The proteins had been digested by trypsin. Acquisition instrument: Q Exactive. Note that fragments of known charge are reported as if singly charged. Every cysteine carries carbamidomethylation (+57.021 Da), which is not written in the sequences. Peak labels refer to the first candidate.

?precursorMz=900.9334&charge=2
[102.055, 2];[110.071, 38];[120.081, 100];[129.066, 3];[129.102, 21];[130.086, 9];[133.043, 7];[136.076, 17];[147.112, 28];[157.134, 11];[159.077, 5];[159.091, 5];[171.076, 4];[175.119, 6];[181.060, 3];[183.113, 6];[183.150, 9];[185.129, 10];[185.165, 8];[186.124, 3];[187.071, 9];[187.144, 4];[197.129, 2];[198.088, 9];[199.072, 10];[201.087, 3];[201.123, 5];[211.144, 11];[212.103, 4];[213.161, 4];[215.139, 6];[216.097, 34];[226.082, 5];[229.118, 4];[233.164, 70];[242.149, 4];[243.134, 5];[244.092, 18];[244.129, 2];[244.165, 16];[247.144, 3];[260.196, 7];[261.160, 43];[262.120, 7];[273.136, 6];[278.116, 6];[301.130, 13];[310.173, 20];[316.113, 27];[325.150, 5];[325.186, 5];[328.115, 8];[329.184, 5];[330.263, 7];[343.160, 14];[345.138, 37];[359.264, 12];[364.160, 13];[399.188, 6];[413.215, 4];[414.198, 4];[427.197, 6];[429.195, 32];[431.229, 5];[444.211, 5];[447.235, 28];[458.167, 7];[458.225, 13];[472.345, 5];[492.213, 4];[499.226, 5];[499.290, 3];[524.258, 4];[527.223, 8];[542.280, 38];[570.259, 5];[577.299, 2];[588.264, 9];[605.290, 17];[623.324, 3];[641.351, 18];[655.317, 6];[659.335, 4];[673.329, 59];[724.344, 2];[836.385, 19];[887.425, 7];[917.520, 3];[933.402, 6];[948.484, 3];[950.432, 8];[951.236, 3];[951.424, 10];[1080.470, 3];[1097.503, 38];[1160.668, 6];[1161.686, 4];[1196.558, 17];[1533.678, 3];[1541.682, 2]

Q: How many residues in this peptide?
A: Peptide length = 14 residues.

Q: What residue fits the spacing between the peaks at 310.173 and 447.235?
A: Gap of 137.062 observed, consistent with residue mass 137.059 for histidine (H).

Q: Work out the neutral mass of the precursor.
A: It comes to 1799.852 Da, via (m/z − 1.00728) × 2.

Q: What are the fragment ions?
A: 120.081 [imm. F]; 233.164 [a2]; 673.329 [y5]; 261.160 [b2]; 110.071 [imm. H]; 1097.503 [y8]; 345.138 [int(TNE)]; 216.097 [int(TN)]; 147.112 [y1]; 447.235 [y3]; 129.102 [y1-18]; 310.173 [y2]; 836.385 [y6]; 244.092 [int(NE)]; 136.076 [imm. Y]; 605.290 [b5]; 1196.558 [y9]; 343.160 [int(NEV)]; 301.130 [int(HY)]; 364.160 [int(PEH)]; 458.225 [int(LTNE)]; 198.088 [int(TN-18)]; 588.264 [b5-17]; 130.086 [y1-17]; 950.432 [y7]; 527.223 [int(YPEH)]; 262.120 [int(FN)]; 273.136 [int(HY-28)]; 655.317 [y5-18]; 215.139 [int(LT)]; 933.402 [y7-17]; 226.082 [int(NE-18)]; 325.150 [int(NEV-18)]; 201.123 [int(EV-28)]; 329.184 [int(LTN)]; 187.144 [int(LT-28)]; 229.118 [int(EV)]; 1080.470 [y8-17]; 247.144 [int(VF)]; 102.055 [imm. E]; 197.129 [int(LT-18)]; 577.299 [a5]

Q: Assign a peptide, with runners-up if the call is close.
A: FLTNEVFNYPEHYK 0.99